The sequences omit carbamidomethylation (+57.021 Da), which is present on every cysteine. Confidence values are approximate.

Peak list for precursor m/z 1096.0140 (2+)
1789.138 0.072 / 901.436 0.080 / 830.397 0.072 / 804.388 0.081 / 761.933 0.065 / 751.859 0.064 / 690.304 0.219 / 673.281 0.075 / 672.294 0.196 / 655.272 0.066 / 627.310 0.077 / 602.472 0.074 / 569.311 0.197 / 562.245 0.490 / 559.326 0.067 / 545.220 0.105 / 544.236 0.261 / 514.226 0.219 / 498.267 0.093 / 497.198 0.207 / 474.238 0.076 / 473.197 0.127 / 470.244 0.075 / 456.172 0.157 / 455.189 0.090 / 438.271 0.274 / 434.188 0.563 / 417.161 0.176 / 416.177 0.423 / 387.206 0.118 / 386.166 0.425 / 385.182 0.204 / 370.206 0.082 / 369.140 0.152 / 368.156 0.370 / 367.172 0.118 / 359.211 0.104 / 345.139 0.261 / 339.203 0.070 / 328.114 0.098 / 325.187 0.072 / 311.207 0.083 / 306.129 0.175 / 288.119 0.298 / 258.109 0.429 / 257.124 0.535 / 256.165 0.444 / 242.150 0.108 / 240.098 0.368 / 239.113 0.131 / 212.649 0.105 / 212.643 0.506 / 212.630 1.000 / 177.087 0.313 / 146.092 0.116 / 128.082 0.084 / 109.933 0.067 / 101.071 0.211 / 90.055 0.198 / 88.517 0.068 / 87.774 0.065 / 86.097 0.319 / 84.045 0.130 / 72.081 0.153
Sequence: VGVMSIQDAGDSDLLQQQESA
Probability: 99%
Elemental formula: C89H147N25O37S
Calculated mass: 2190.0110 Da
Mass error: +1.1 ppm
Share of listed intensity explained: 56%
Backbone bonds with an ion: 10 of 20
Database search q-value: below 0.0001
From protein: Large subunit ribosomal protein L30e (CNAG_00232, J9VG91)
Location: 93-113
Residues the ladder does not order: V1-V3, I6-A9, G10-L15
Ions assigned: 72.081 is imm(V), 84.045 is imm(E-H2O), 86.097 is imm(L/I), 90.055 is y1, 101.071 is imm(Q), 177.087 is y2, 256.165 is b3, 288.119 is y3-H2O, 306.129 is y3, 345.139 is int. QES, 359.211 is a4, 368.156 is int. QQE-H2O, 370.206 is int. LQQ, 385.182 is int. QQQ, 386.166 is int. QQE, 387.206 is b4, 416.177 is y4-H2O, 417.161 is y4-NH3, 434.188 is y4, 473.197 is int. QQES, 474.238 is b5, 498.267 is int. LQQQ, 514.226 is int. QQQE, 544.236 is y5-H2O, 545.220 is y5-NH3, 562.245 is y5, 569.311 is b6-H2O, 672.294 is y6-H2O, 673.281 is y6-NH3, 690.304 is y6, 901.436 is b9

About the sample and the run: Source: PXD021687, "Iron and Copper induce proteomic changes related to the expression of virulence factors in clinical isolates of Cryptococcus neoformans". In terms of species, the sample is from Cryptococcus neoformans VNI. The digestion used trypsin. Measurements were performed with Q Exactive HF as the instrument.